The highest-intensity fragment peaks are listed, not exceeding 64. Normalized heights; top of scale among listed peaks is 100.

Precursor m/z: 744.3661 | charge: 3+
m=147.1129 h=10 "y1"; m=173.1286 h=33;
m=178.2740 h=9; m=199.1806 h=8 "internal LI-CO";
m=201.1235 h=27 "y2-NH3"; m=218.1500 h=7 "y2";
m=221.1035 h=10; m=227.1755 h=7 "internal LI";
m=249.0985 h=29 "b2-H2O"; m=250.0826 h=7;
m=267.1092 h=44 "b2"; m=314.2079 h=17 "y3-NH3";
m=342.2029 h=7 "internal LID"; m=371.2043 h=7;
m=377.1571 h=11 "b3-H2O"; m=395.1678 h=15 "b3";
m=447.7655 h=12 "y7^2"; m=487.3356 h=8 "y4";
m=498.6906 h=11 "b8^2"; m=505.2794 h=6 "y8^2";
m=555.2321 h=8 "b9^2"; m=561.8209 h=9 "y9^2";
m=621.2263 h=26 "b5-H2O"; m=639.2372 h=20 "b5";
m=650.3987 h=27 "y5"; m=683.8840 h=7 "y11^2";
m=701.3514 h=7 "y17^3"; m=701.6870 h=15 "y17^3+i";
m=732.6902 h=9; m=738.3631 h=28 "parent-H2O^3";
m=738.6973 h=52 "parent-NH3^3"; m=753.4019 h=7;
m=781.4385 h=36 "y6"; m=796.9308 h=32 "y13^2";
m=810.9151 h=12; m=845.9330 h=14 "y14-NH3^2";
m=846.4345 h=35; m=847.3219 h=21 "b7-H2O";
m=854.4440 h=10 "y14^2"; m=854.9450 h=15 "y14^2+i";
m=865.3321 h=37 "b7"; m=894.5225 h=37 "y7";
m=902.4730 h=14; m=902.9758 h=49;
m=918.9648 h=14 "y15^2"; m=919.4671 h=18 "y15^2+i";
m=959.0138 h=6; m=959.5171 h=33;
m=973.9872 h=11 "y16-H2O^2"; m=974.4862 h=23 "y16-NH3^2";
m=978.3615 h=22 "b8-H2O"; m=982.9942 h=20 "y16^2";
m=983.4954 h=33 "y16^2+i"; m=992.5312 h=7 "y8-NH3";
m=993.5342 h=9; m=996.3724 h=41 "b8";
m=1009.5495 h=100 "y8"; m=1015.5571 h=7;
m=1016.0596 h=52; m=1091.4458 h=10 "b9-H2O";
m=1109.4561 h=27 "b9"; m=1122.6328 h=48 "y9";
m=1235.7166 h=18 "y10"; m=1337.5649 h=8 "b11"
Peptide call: EHQEDPEMLIDLMYRIAK, probability 99%
PTMs: none | Formula: C97H155N25O31S2 | Monoisotopic mass: 2230.0762 Da | Error: +0.1 ppm | Bonds covered: 15 of 17 | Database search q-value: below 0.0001

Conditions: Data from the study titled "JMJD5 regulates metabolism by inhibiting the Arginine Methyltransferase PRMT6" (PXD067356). Species in the dataset: Homo sapiens and Mus musculus. Conditions of this sample: genotype: JMJD5 wild type. The proteins had been digested by trypsin. Peptides were fragmented with HCD and the spectra were recorded on Orbitrap Fusion Lumos.